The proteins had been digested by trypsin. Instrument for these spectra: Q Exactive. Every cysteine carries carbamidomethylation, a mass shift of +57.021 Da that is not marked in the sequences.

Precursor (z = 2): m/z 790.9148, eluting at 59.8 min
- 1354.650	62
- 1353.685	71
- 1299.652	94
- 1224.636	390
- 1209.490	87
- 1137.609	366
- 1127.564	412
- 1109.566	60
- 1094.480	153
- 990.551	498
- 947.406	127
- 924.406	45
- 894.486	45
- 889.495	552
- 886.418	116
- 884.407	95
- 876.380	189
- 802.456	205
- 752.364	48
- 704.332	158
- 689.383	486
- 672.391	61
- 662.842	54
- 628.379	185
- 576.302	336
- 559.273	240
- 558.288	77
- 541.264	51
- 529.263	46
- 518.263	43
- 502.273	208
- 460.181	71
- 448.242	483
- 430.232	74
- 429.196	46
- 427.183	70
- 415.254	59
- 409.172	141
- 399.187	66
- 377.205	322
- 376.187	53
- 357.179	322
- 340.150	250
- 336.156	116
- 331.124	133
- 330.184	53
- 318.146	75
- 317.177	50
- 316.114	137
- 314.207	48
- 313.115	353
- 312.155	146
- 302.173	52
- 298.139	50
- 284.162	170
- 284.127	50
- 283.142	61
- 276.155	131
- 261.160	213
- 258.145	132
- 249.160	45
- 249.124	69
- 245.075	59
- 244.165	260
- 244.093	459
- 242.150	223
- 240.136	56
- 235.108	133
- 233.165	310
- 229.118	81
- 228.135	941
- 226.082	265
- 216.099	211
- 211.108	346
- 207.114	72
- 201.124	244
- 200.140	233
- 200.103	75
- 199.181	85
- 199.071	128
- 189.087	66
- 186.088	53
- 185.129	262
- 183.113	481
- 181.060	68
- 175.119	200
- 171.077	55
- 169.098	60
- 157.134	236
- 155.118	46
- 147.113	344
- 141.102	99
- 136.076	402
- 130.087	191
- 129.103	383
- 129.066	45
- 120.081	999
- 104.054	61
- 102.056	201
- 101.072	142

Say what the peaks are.
147.113 -> y1, 276.155 -> y2, 377.205 -> y3, 448.242 -> y4, 576.302 -> y5, 689.383 -> y6, 802.456 -> y7, 889.495 -> y8, 990.551 -> y9, 1137.609 -> y10, 1224.636 -> y11, 1353.685 -> y12, 228.135 -> b2, 357.179 -> b3, 129.103 -> y1-H2O, 130.087 -> y1-NH3, 258.145 -> y2-H2O, 430.232 -> y4-H2O, 558.288 -> y5-H2O, 559.273 -> y5-NH3, 211.108 -> b2-NH3, 340.150 -> b3-NH3, 427.183 -> b4-NH3, 200.140 -> a2, 171.077 -> int. TS-H2O, 183.113 -> int. SL-H2O, 189.087 -> int. TS, 200.103 -> int. QA, 201.124 -> int. SL, 207.114 -> int. SF-CO, 216.099 -> int. NE-CO, 226.082 -> int. NE-H2O, 235.108 -> int. SF, 242.150 -> int. LQ, 244.093 -> int. NE, 249.124 -> int. FT, 284.162 -> int. TSL-H2O, 302.173 -> int. TSL, 313.115 -> int. NES-H2O, 314.207 -> int. SLL, 318.146 -> int. SFT-H2O, 331.124 -> int. NES, 336.156 -> int. SFT, 415.254 -> int. TSLL, 101.072 -> imm. Q, 102.056 -> imm. E, 120.081 -> imm. F

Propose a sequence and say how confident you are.
INESFTSLLQATEK
Assignment confidence: almost certain, 99%
Probable co-eluting peptide: LFIDFAGDSDVNNR, 2+, precursor 791.88. Ions: 175.119 -> y1, 261.160 -> b2, 502.273 -> y4, 704.332 -> y6, 876.380 -> y8, 1094.480 -> y10